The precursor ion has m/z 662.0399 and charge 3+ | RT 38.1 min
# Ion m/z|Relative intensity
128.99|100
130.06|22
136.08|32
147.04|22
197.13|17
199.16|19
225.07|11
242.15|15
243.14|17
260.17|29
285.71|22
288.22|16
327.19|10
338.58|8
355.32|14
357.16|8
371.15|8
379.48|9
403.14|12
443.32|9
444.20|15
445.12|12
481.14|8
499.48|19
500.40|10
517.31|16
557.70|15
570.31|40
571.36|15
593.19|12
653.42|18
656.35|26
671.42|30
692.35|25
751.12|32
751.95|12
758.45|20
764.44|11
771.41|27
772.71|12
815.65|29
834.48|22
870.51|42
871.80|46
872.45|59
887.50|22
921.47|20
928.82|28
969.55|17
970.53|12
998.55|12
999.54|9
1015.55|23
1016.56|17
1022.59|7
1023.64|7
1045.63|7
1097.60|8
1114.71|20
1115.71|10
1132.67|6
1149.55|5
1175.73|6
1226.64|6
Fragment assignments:
  147.04 y1
  403.14 y3
  517.31 y4
  758.45 y6
  887.50 y7
  444.20 y7++
  1015.55 y8
  1114.71 y9
  557.70 y9++
  671.42 y11++
  751.12 y13++
  815.65 y14++
  872.45 y15++
  928.82 y16++
  242.15 b2
  355.32 b3
  243.14 b4++
  771.41 b7
  870.51 b8
  969.55 b9
  1097.60 b10
  1226.64 b11
  998.55 y8-NH3
  327.19 a3
  656.35 prec-H2O+++
  970.53 b9 M+1
  999.54 y8-NH3 M+1
  1016.56 y8 M+1
  1115.71 y9 M+1
Suggested sequence: KIIEGTEVVQEIQNKQK - 0.99
Molecular formula: C86H150N24O29
Theoretical neutral mass: 1983.1001 Da
Precursor mass error: -1.1 ppm
Bond coverage: 13 of 16
Protein match: Phosphoinositide 3-kinase regulatory subunit 4 (Pik3r4, Q8VD65)
Measured neutral mass: 1983.098 Da

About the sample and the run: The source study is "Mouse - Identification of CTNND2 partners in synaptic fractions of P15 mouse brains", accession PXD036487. The biological material was derived from Mus musculus. Sample conditions: strain: Swiss; material: brain synaptic membrane fraction; time: postnatal day 15. Protease: trypsin. Data were collected with HCD fragmentation on Orbitrap Fusion. The fragment scans are low resolution (about ±0.5 m/z).